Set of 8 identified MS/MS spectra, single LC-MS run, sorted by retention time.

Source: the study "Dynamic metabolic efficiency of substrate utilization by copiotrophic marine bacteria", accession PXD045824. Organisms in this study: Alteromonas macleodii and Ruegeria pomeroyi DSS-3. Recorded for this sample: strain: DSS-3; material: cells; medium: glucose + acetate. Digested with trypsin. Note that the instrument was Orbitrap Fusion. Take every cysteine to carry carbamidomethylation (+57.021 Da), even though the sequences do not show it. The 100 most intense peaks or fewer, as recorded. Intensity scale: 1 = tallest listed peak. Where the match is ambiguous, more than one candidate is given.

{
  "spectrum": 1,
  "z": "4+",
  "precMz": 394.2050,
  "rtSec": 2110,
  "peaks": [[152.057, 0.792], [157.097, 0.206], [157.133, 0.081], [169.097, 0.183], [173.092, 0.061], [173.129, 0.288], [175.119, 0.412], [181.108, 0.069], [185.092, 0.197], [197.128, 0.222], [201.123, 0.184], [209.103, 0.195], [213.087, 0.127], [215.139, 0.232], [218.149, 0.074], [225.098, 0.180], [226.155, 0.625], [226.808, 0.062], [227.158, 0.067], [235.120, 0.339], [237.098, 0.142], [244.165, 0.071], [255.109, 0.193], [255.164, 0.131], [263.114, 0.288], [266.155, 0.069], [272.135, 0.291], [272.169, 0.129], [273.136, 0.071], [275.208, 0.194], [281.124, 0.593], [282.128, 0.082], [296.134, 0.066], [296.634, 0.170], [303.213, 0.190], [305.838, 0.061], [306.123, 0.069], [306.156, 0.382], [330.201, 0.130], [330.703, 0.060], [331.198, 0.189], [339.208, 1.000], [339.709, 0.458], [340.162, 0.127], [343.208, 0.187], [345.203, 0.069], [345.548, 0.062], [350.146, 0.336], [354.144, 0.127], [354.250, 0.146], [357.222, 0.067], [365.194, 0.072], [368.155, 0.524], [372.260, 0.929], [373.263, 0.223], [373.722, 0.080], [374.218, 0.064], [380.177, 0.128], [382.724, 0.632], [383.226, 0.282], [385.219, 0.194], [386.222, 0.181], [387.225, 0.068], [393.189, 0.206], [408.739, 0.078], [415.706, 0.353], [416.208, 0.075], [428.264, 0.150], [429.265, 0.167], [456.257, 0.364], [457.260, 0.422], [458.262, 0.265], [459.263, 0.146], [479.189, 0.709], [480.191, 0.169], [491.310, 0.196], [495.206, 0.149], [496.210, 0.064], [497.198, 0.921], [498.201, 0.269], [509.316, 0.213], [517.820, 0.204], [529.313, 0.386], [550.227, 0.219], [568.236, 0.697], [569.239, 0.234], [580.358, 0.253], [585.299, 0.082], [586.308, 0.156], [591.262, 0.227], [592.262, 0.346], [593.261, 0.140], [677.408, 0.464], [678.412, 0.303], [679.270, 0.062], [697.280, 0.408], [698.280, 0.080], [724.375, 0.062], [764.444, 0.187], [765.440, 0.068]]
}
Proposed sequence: (+42.01)-THSEAELSPAHPKK
Confidence in the match: 0.99
Elemental formula: C68H108N20O23
Source protein: Xylose transport system permease protein XylH (xylH, Q5LV40)
Protein's organism: Ruegeria pomeroyi
Annotated peaks: 157.097 SP-CO internal, 169.097 PA internal, 173.129 LS-CO internal, 181.108 AH-CO internal, 185.092 SP internal, 201.123 LS internal, 209.103 AH internal, 225.098 HS internal, 226.155 PK internal, 227.158 PK internal 13C, 235.120 HP internal, 255.164 y4^2+, 263.114 b2-H2O, 275.208 y2, 281.124 b2, 282.128 b2 13C, 306.156 PAH internal, 339.208 y6^2+, 339.709 y6^2+ 13C, 340.162 a3, 350.146 b3-H2O, 354.144 HSE internal, 354.250 y3-H2O, 368.155 b3, 372.260 y3, 373.263 y3 13C, 373.722 y7-H2O^2+, 382.724 y7^2+, 383.226 y7^2+ 13C, 393.189 SPAH internal, 479.189 b4-H2O, 480.191 b4-H2O 13C, 491.310 y4-H2O, 497.198 b4, 498.201 b4 13C, 509.316 y4, 550.227 b5-H2O, 568.236 b5, 569.239 b5 13C, 580.358 y5, 677.408 y6, 678.412 y6 13C, 679.270 b6-H2O, 697.280 b6, 698.280 b6 13C, 764.444 y7

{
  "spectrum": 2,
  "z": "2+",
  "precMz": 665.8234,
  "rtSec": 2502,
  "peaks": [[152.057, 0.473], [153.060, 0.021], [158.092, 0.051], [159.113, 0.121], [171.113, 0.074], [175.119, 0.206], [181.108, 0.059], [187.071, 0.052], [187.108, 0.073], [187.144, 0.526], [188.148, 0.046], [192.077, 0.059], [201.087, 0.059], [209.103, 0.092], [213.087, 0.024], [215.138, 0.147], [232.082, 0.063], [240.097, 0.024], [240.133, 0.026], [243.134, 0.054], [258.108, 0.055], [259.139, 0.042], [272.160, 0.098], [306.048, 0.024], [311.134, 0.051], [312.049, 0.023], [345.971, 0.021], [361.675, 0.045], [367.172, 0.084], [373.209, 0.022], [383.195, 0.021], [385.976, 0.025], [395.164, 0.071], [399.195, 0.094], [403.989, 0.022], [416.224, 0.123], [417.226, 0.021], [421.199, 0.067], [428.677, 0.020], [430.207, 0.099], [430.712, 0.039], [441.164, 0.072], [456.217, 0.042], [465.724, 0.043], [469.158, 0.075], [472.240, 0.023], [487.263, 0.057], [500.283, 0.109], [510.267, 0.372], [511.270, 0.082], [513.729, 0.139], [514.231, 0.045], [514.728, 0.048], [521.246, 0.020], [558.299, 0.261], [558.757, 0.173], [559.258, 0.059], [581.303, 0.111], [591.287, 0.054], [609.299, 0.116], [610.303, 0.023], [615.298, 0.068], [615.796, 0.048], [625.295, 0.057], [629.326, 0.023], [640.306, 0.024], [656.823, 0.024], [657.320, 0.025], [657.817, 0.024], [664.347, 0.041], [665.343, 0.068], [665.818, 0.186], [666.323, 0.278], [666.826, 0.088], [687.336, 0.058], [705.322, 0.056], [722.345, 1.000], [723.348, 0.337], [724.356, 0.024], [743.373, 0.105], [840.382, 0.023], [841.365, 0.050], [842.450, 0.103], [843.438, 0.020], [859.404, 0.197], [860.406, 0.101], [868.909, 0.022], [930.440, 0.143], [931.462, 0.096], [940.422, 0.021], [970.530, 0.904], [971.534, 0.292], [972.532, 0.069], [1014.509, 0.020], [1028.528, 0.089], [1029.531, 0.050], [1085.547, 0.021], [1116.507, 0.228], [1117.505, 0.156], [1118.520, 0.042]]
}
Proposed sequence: TLGEAHPDYATR
Confidence in the match: 0.99
Elemental formula: C57H87N17O20
Source protein: TPR domain protein (SPO1186, Q5LU72)
Protein's organism: Ruegeria pomeroyi
Annotated peaks: 158.092 y1-NH3, 171.113 LG internal, 175.119 y1, 181.108 AH-CO internal, 187.071 GE internal, 187.144 a2, 188.148 a2 13C, 201.087 EA internal, 209.103 AH internal, 213.087 PD internal, 215.138 b2, 240.097 GEA-H2O internal, 258.108 GEA internal, 259.139 y2-NH3, 272.160 b3, 361.675 y6^2+, 383.195 b4-H2O, 395.164 GEAH internal, 421.199 y7-H2O^2+, 430.207 y7^2+, 430.712 y7^2+ 13C, 465.724 y8^2+, 472.240 b5, 510.267 y4, 511.270 y4 13C, 558.757 y10^2+, 559.258 y10^2+ 13C, 581.303 a6, 591.287 b6-H2O, 609.299 b6, 610.303 b6 13C, 615.298 y11^2+, 615.796 y11^2+ 13C, 625.295 y5, 656.823 p-H2O^2+, 657.320 p-H2O^2+ 13C, 657.817 p-H2O^2+ 13C2, 665.818 p^2+, 666.323 p^2+ 13C, 666.826 p^2+ 13C2, 705.322 y6-NH3, 722.345 y6, 723.348 y6 13C, 724.356 y6 13C2, 859.404 y7, 860.406 y7 13C, 930.440 y8, 1116.507 y10, 1117.505 y10 13C

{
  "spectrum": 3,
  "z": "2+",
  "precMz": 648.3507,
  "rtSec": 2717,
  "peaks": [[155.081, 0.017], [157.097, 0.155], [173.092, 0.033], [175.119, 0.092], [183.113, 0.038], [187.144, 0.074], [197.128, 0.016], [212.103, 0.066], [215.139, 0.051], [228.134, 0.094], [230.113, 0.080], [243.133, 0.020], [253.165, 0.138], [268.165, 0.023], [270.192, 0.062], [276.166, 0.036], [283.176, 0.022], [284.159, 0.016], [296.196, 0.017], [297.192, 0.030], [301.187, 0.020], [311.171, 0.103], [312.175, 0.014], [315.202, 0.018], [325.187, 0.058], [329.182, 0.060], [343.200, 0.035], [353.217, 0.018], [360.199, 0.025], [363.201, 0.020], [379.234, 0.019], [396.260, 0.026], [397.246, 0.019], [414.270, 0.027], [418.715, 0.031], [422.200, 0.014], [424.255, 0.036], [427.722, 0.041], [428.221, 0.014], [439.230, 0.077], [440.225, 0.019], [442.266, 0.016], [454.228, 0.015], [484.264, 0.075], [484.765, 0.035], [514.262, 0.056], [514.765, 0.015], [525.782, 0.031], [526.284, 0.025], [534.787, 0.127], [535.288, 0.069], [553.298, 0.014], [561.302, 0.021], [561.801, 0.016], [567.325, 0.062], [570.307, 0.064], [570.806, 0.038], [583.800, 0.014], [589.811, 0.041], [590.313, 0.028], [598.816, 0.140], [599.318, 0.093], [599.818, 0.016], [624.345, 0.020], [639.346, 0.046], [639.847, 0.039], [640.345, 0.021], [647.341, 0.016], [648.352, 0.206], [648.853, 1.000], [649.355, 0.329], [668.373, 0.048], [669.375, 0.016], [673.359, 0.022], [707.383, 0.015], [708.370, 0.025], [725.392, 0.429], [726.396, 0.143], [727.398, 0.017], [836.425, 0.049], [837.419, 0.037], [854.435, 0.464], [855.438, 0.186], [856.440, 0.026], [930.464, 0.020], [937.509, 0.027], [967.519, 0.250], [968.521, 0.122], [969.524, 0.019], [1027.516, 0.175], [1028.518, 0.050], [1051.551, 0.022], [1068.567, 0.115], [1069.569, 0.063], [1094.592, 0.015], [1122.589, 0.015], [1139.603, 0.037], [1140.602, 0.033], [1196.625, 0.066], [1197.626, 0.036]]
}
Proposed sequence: VGATLEGTKYTR
Confidence in the match: 0.99
Elemental formula: C56H94N16O19
Source protein: Twin-arginine translocation pathway signal sequence domain protein, putative (SPO2077, Q5LRP8)
Protein's organism: Ruegeria pomeroyi
Annotated peaks: 155.081 AT-H2O internal, 157.097 b2, 173.092 AT internal, 175.119 y1, 187.144 TL-CO internal, 197.128 TL-H2O internal, 212.103 GAT-H2O internal, 215.139 TL internal, 228.134 b3, 230.113 GAT internal, 243.133 LE internal, 276.166 y2, 301.187 a4, 311.171 b4-H2O, 312.175 b4-H2O 13C, 329.182 b4, 363.201 y6^2+, 414.270 a5, 418.715 y7-H2O^2+, 422.200 y3-NH3, 424.255 b5-H2O, 427.722 y7^2+, 428.221 y7^2+ 13C, 439.230 y3, 442.266 b5, 484.264 y8^2+, 484.765 y8^2+ 13C, 525.782 y9-H2O^2+, 526.284 y9-H2O^2+ 13C, 534.787 y9^2+, 535.288 y9^2+ 13C, 553.298 b6-H2O, 567.325 y4, 570.307 y10^2+, 570.806 y10^2+ 13C, 589.811 y11-H2O^2+, 590.313 y11-H2O^2+ 13C, 598.816 y11^2+, 599.318 y11^2+ 13C, 599.818 y11^2+ 13C2, 639.346 p-H2O^2+, 639.847 p-H2O^2+ 13C, 640.345 p-H2O^2+ 13C2, 648.352 p^2+, 668.373 y5, 669.375 y5 13C, 707.383 y6-H2O, 708.370 y6-NH3, 725.392 y6, 726.396 y6 13C, 727.398 y6 13C2, 836.425 y7-H2O, 854.435 y7, 855.438 y7 13C, 856.440 y7 13C2, 967.519 y8, 968.521 y8 13C, 969.524 y8 13C2, 1068.567 y9, 1069.569 y9 13C, 1139.603 y10, 1140.602 y10 13C, 1196.625 y11, 1197.626 y11 13C
Further peaks fit a co-eluting peptide: LRPGAELAENAR (2+), giving 270.192 b2, 360.199 y3, 624.345 b6, 673.359 y6, 930.464 y9, 937.509 b9, 1027.516 y10, 1051.551 b10, 1122.589 b11

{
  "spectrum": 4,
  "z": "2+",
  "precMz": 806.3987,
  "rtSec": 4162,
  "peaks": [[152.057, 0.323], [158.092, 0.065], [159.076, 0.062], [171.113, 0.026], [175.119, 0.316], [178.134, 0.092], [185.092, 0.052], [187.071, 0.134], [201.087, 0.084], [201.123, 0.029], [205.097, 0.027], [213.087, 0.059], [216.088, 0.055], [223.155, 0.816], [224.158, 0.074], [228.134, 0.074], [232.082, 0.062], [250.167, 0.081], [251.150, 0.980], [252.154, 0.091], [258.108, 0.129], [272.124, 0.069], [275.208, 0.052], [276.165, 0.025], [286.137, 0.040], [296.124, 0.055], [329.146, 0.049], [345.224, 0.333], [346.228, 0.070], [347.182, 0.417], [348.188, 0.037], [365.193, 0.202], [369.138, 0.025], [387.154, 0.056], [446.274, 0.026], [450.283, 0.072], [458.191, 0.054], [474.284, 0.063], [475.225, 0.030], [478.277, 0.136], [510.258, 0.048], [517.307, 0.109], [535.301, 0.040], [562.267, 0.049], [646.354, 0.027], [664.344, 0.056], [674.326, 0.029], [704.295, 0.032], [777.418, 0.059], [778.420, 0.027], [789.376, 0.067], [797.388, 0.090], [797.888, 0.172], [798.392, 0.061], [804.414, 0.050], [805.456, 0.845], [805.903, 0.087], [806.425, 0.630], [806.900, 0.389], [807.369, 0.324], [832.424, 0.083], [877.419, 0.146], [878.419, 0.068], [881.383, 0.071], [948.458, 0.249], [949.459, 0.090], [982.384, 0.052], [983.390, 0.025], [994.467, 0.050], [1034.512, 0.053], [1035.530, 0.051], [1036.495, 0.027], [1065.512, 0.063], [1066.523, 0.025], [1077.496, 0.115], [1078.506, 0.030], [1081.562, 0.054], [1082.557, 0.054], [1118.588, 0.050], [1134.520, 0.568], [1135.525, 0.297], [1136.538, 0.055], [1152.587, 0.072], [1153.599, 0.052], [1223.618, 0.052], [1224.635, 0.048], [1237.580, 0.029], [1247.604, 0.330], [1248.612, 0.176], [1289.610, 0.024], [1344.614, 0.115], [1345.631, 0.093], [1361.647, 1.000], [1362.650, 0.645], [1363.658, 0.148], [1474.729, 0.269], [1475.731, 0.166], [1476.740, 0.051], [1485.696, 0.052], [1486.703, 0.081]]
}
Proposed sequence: HLNLGEAACEAAVTR
Confidence in the match: 0.99
Elemental formula: C66H110N22O23S
Source protein: Dihydrofolate synthase/folylpolyglutamate synthase (folC, Q5LLV3)
Protein's organism: Ruegeria pomeroyi
Annotated peaks: 158.092 y1-NH3, 159.076 GE-CO internal, 171.113 LG internal, 175.119 y1, 187.071 GE internal, 201.087 EA internal, 201.123 VT internal, 223.155 a2, 224.158 a2 13C, 228.134 LN internal, 251.150 b2, 252.154 b2 13C, 258.108 GEA internal, 272.124 EAA internal, 276.165 y2, 329.146 GEAA internal, 347.182 b3-H2O, 348.188 b3-H2O 13C, 365.193 b3, 446.274 y4, 450.283 a4, 478.277 b4, 517.307 y5, 535.301 b5, 646.354 y6, 664.344 b6, 797.388 p-H2O^2+, 797.888 p-NH3^2+, 798.392 p-NH3^2+ 13C, 877.419 y8, 878.419 y8 13C, 948.458 y9, 949.459 y9 13C, 1077.496 y10, 1078.506 y10 13C, 1134.520 y11, 1135.525 y11 13C, 1136.538 y11 13C2, 1247.604 y12, 1248.612 y12 13C, 1344.614 y13-NH3, 1361.647 y13, 1362.650 y13 13C, 1363.658 y13 13C2, 1474.729 y14, 1475.731 y14 13C, 1476.740 y14 13C2

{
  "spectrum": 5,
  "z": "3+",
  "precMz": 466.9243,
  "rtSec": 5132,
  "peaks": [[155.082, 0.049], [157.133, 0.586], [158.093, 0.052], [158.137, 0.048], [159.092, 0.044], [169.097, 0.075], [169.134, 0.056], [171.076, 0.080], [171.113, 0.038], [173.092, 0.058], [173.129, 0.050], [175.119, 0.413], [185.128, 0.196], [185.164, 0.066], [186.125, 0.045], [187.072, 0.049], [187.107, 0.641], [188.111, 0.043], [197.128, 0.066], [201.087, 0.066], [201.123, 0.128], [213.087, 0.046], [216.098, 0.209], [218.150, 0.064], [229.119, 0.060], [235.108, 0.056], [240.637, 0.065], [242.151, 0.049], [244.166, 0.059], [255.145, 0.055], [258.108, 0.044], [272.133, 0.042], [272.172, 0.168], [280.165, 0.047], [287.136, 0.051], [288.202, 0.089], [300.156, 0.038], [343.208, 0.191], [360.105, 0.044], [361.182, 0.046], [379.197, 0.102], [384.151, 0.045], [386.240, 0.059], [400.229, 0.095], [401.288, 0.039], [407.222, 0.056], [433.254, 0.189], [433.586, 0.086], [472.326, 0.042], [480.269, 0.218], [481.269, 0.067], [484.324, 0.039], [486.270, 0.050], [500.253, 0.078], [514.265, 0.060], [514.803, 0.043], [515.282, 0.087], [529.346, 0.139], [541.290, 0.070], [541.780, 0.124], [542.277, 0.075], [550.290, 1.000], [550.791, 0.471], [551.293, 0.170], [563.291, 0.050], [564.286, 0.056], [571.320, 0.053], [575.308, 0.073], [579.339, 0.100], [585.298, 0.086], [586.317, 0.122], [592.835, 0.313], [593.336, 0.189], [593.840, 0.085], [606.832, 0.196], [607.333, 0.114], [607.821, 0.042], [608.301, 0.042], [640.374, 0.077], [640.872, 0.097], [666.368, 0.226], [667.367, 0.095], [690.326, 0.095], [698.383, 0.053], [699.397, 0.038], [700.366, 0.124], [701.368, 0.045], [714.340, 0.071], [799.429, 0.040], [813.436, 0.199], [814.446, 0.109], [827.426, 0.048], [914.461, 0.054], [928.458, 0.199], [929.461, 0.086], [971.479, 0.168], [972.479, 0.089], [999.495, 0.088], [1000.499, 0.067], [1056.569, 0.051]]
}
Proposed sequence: KGSLEALERDLPA
Confidence in the match: 0.99
Elemental formula: C60H103N17O21
Source protein: Uncharacterized protein (SPO1281, Q5LTX9)
Protein's organism: Ruegeria pomeroyi
Annotated peaks: 169.097 b2-NH3, 186.125 b2, 187.107 y2, 188.111 y2 13C, 255.145 b3-H2O, 386.240 b4, 407.222 y7^2+, 514.265 LERD internal, 515.282 b5, 541.290 b10-H2O^2+, 541.780 b10-NH3^2+, 542.277 b10-NH3^2+ 13C, 550.290 b10^2+, 550.791 b10^2+ 13C, 551.293 b10^2+ 13C2, 571.320 y5, 586.317 b6, 606.832 b11^2+, 607.333 b11^2+ 13C, 699.397 b7, 700.366 y6, 701.368 y6 13C, 813.436 y7, 814.446 y7 13C

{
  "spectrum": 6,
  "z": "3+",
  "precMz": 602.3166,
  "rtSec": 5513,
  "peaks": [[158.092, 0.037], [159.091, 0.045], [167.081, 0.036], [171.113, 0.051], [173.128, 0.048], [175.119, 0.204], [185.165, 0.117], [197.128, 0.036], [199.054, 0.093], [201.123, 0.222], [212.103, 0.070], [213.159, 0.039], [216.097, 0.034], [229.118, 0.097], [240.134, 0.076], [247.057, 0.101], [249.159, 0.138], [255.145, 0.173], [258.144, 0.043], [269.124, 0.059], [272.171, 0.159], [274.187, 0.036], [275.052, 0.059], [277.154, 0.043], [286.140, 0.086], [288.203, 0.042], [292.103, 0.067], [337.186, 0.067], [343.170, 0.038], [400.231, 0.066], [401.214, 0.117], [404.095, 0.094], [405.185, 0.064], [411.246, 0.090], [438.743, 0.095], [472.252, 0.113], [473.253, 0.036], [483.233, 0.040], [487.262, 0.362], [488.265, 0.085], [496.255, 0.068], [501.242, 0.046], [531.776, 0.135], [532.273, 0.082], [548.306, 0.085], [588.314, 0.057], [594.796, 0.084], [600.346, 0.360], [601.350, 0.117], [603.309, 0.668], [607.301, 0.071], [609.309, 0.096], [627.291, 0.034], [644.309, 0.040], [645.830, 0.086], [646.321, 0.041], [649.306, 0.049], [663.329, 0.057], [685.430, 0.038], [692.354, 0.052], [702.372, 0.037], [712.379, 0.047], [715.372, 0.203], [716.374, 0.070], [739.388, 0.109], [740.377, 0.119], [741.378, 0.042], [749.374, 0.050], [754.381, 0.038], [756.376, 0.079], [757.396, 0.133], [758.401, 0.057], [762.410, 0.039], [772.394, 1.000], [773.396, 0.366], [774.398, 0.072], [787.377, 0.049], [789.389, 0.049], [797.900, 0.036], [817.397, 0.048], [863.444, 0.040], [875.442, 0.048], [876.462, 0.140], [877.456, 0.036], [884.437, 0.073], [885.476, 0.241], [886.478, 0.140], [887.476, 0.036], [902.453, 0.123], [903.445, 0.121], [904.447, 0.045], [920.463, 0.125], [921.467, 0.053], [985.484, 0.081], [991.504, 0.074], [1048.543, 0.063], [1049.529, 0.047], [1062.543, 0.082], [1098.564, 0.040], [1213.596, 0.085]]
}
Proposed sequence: QKGWSGLYIGDISQPR
Confidence in the match: 0.99
Elemental formula: C81H125N23O24
Source protein: Murein endopeptidase (mepA, Q5LWS6)
Protein's organism: Ruegeria pomeroyi
Annotated peaks: 158.092 y1-NH3, 159.091 Imm-W, 171.113 GL internal, 173.128 IS-CO internal, 175.119 y1, 201.123 IS internal, 216.097 SQ internal, 229.118 DI internal, 240.134 b2-NH3, 249.159 LY-CO internal, 255.145 y2-NH3, 258.144 SGL internal, 272.171 y2, 277.154 LY internal, 286.140 IGD internal, 400.231 y3, 483.233 b4-NH3, 487.262 y4, 488.265 y4 13C, 600.346 y5, 601.350 y5 13C, 627.291 b6-NH3, 644.309 b6, 715.372 y6, 716.374 y6 13C, 739.388 b7-H2O, 740.377 b7-NH3, 741.378 b7-NH3 13C, 754.381 y7-H2O, 757.396 b7, 758.401 b7 13C, 772.394 y7, 773.396 y7 13C, 774.398 y7 13C2, 885.476 y8, 886.478 y8 13C, 887.476 y8 13C2, 902.453 b8-H2O, 920.463 b8, 921.467 b8 13C, 1048.543 y9

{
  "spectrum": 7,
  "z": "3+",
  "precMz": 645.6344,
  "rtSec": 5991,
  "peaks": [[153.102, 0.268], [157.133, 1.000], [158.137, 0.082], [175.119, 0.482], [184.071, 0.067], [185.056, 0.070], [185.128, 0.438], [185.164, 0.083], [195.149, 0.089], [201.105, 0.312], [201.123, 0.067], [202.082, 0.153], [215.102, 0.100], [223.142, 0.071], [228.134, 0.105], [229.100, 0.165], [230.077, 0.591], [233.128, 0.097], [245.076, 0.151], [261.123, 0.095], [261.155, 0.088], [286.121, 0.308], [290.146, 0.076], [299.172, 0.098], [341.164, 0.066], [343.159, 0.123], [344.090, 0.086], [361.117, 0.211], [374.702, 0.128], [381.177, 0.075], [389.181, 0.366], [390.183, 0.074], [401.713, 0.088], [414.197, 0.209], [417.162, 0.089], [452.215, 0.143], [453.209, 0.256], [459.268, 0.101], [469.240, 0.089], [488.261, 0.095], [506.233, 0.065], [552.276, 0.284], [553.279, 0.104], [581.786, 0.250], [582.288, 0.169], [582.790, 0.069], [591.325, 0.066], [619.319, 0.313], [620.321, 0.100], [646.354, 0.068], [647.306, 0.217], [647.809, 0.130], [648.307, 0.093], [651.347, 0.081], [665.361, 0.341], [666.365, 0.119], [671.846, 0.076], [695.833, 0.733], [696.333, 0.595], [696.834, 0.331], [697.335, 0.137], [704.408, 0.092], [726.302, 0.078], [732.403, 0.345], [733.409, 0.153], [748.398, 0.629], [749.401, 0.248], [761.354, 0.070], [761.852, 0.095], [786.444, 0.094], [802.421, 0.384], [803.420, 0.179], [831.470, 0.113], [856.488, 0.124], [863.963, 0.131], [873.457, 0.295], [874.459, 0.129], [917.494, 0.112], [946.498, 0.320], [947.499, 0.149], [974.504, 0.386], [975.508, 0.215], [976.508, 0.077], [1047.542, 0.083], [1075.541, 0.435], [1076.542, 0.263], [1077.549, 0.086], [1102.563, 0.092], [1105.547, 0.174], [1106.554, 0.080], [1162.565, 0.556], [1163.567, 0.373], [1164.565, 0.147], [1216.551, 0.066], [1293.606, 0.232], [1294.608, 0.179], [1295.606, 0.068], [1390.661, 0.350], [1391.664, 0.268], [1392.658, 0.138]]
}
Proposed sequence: ALNDMPMGMTAHLVYDR
Confidence in the match: 0.99
Elemental formula: C82H131N23O25S3
Source protein: beta-N-acetylhexosaminidase (SPO2502, Q5LQI8)
Protein's organism: Ruegeria pomeroyi
Annotated peaks: 157.133 a2, 158.137 a2 13C, 175.119 y1, 185.128 b2, 201.105 MP-CO internal, 202.082 ND-CO internal, 228.134 LN internal, 229.100 MP internal, 230.077 ND internal, 286.121 PMG internal, 290.146 y2, 299.172 b3, 343.159 LND internal, 361.117 NDM internal, 401.713 y6^2+, 414.197 b4, 417.162 MPMG internal, 453.209 y3, 552.276 y4, 553.279 y4 13C, 581.786 y10^2+, 582.288 y10^2+ 13C, 582.790 y10^2+ 13C2, 647.306 y11^2+, 647.809 y11^2+ 13C, 648.307 y11^2+ 13C2, 665.361 y5, 666.365 y5 13C, 695.833 y12^2+, 696.333 y12^2+ 13C, 696.834 y12^2+ 13C2, 697.335 y12^2+ 13C3, 761.354 y13^2+, 761.852 y13^2+ 13C, 802.421 y6, 803.420 y6 13C, 873.457 y7, 874.459 y7 13C, 974.504 y8, 975.508 y8 13C, 976.508 y8 13C2, 1105.547 y9, 1106.554 y9 13C, 1162.565 y10, 1163.567 y10 13C, 1164.565 y10 13C2, 1293.606 y11, 1294.608 y11 13C, 1295.606 y11 13C2, 1390.661 y12, 1391.664 y12 13C, 1392.658 y12 13C2

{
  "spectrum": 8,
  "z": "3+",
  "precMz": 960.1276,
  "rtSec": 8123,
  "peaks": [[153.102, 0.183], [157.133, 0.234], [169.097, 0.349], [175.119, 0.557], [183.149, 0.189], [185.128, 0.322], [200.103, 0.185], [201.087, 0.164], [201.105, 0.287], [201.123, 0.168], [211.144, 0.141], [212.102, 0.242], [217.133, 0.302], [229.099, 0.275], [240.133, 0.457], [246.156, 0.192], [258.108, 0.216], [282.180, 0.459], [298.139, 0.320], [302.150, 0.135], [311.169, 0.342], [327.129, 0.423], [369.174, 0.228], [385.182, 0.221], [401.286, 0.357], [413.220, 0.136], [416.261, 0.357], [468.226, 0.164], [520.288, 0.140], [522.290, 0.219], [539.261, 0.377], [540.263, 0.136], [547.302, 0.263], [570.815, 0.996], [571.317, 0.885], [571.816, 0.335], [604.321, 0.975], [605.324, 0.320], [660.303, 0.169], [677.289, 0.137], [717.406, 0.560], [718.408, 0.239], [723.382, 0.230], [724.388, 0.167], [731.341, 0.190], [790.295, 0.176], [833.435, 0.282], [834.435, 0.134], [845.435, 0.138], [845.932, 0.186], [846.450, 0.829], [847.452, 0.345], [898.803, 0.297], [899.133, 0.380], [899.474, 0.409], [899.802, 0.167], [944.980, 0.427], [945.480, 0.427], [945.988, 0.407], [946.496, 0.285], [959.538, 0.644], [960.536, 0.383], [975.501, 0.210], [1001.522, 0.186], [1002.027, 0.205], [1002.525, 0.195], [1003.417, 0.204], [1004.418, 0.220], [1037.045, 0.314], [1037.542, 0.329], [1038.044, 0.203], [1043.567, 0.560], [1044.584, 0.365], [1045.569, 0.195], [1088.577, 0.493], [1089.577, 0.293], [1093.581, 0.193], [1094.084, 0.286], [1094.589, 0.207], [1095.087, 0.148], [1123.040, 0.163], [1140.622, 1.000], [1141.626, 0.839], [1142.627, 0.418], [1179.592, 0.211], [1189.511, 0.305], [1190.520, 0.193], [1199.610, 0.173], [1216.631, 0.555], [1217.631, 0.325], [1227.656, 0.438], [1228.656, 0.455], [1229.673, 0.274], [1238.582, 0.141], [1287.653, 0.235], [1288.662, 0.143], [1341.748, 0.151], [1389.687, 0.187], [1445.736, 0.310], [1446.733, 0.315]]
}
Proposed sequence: VSPNDFSNDVNPFGTAQEIELGMGLAR
Confidence in the match: 0.99
Elemental formula: C124H192N34O43S
Source protein: FAD dependent oxidoreductase/aminomethyl transferase (SPO3396, Q5LN16)
Protein's organism: Ruegeria pomeroyi
Annotated peaks: 169.097 b2-H2O, 175.119 y1, 246.156 y2, 302.150 PFG internal, 311.169 VNP internal, 327.129 PND internal, 416.261 y4, 547.302 y5, 604.321 y6, 605.324 y6 13C, 660.303 b6, 717.406 y7, 718.408 y7 13C, 845.435 y16^2+, 845.932 y16^2+ 13C, 846.450 y8, 847.452 y8 13C, 1088.577 y10, 1089.577 y10 13C, 1189.511 b11, 1190.520 b11 13C, 1199.610 y11-NH3, 1216.631 y11, 1217.631 y11 13C, 1445.736 y14, 1446.733 y14 13C